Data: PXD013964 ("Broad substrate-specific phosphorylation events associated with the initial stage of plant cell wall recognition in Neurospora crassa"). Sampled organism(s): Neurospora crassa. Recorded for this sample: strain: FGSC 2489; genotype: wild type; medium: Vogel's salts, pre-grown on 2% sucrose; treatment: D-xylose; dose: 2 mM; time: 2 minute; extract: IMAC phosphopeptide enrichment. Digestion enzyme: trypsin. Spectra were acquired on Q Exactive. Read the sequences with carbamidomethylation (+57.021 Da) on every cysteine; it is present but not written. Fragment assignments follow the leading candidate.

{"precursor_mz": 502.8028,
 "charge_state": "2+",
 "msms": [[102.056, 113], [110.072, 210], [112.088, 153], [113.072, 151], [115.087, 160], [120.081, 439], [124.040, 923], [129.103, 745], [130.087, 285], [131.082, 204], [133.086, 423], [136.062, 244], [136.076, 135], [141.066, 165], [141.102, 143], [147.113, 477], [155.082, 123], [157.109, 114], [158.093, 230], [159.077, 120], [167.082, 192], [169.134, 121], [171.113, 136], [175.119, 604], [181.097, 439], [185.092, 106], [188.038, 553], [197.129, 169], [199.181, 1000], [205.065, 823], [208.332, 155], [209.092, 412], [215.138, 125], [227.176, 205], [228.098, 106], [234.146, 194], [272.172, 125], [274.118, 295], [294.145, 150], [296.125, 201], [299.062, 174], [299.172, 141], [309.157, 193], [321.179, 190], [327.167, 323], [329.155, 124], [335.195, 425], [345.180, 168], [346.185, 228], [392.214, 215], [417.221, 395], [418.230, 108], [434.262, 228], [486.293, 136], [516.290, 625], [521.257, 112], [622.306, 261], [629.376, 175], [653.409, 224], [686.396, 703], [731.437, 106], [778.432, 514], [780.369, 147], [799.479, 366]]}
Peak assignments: y1 +K at 147.113, y3 +ST at 335.195, y4 +V at 434.262, y8 at 778.432, b2 +IL at 227.176, y1-H2O at 129.103, y1-NH3 at 130.087, a2 at 199.181
Rank 1: ILSGTVVSTK [good]
PTMs: none
Molecular formula: C44H81N11O15
Monoisotopic mass: 1003.5914 Da
Mass error: -0.3 ppm
Explained intensity: 22%
Bonds covered: 4 of 9
From protein: 40S ribosomal protein S11 (NCU03102, Q7SFZ2)
Position in protein: 75-84
Residues the ladder does not order: S3-V6, S8-T9